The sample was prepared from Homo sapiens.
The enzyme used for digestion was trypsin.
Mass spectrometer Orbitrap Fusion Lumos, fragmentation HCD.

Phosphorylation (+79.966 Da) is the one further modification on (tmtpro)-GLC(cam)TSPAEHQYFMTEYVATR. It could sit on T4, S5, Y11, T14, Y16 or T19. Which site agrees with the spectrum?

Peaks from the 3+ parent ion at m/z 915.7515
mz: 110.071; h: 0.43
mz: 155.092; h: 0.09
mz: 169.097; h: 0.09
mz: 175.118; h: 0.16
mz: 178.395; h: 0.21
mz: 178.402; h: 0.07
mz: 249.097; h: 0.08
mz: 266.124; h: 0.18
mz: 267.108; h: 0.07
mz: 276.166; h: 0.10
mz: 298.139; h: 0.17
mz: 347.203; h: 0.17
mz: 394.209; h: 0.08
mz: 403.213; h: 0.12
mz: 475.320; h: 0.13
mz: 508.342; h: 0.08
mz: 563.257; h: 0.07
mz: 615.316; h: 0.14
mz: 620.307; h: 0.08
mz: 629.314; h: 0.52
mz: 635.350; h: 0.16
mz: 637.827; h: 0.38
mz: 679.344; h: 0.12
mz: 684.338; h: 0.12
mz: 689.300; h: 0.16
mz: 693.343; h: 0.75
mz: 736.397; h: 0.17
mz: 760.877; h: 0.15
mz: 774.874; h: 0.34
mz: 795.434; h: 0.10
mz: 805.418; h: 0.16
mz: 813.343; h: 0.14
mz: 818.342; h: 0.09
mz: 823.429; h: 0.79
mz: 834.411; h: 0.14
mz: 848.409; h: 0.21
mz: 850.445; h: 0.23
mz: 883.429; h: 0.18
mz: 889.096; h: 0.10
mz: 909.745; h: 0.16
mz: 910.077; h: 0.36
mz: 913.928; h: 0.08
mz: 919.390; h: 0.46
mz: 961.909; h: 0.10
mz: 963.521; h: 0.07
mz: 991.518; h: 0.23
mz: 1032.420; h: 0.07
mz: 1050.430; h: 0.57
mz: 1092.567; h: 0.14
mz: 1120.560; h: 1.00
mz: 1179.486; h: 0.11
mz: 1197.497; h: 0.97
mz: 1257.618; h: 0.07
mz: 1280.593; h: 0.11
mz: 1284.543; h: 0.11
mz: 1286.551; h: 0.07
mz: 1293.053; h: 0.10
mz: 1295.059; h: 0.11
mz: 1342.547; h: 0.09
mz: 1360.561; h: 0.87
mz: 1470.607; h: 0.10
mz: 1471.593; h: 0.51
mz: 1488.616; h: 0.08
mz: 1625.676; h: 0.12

Ion(s) y5 at 689.300 and y6 at 818.342: match for Y16, no match for T14. y2 at 276.166 and y3 at 347.203 can be matched with the modification on Y16, but not with it on T19. The observation of y7 at 919.390, y8 at 1050.430 and y9 at 1197.497 is consistent with Y16 and inconsistent with Y11. The modification is on Y16: (tmtpro)-GLC(cam)TSPAEHQYFMTEY(ph)VATR.

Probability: 0.99
Fragment matches: 175.118 = y1 | 276.166 = y2 | 347.203 = y3 | 689.300 = y5 | 818.342 = y6 | 919.390 = y7 | 1050.430 = y8 | 1197.497 = y9 | 1360.561 = y10 | 1488.616 = y11 | 1625.676 = y12 | 813.343 = y12++ | 961.909 = y15++ | 475.320 = b2 | 635.350 = b3 | 736.397 = b4 | 823.429 = b5 | 991.518 = b7 | 1120.560 = b8 | 1257.618 = b9 | 629.314 = b9++ | 693.343 = b10++ | 774.874 = b11++ | 848.409 = b12++ | 913.928 = b13++ | 1032.420 = y8-H2O | 1179.486 = y9-H2O | 1342.547 = y10-H2O | 1470.607 = y11-H2O | 1471.593 = y11-NH3 | 805.418 = b5-H2O | 620.307 = b9-H2O++ | 684.338 = b10-H2O++ | 795.434 = a5 | 963.521 = a7 | 1092.567 = a8 | 909.745 = precursor-H2O+++ | 910.077 = precursor-NH3+++ | 169.097 = internal PA | 249.097 = internal EH-H2O | 266.124 = internal HQ | 267.108 = internal EH | 298.139 = internal PAE | 563.257 = internal PAEHQ | 110.071 = H immonium